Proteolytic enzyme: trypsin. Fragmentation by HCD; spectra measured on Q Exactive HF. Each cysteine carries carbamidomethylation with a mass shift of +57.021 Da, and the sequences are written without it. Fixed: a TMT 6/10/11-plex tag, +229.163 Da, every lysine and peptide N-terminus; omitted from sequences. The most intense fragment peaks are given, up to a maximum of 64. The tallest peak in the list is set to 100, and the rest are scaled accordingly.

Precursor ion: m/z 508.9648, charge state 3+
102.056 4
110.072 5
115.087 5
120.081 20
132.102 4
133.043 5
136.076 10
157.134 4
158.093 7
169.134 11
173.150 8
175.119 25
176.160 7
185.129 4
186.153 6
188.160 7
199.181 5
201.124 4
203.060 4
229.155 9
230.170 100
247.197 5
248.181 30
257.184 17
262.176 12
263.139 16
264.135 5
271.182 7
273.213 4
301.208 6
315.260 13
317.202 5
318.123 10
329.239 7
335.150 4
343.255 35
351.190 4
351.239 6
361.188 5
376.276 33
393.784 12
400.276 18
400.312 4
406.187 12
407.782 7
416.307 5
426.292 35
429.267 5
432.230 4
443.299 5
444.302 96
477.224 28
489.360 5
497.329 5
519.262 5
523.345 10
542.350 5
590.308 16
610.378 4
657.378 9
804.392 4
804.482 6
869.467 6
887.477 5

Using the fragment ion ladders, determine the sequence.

For the precursor at m/z 508.9648 in charge state 3+, the neutral mass is 1523.873 Da.

From a start of water plus a proton (19.018), the y ions read from the C-terminal end:
y1 175.119: +156.101 = R
y2 335.150: +160.031 = C(+57.02)
y3 406.187: +71.037 = A
y4 477.224: +71.037 = A
y5 590.308: +113.084 = L/I
y(n) 887.477: +297.169 = an open gap
MH+ - last y ion: 637.40 = an open gap

Reading from the N-terminal end, the b series starts at a proton (1.007):
b1 343.255: +342.248 = L/I with the terminal +229.16
b2 444.302: +101.047 = T

Across the two ladders, b 444.302 to the complement of y 887.477: 194.11 = a gap consistent with P + P

So far the sequence reads LT<gap 194.11><gap 297.169>LAACR, with masses in place of the unread parts. Read L as L or I.

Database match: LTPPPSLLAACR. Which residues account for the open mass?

The gap of 194.11 is PP, calculated 194.106.
The gap of 297.169 is PSL, calculated 297.169.
Its calculated mass is 1523.870 Da, and the precursor gives 1523.873.

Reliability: firm, 99%
Ion assignments: 175.119 (y1); 335.150 (y2); 406.187 (y3); 477.224 (y4); 590.308 (y5); 887.477 (y8); 343.255 (b1); 444.302 (b2); 158.093 (y1-NH3); 318.123 (y2-NH3); 869.467 (y8-H2O); 426.292 (b2-H2O); 523.345 (b3-H2O); 804.482 (b6-H2O); 315.260 (a1); 416.307 (a2); 133.043 (Imm-C(cam)); 230.170 (tag ion)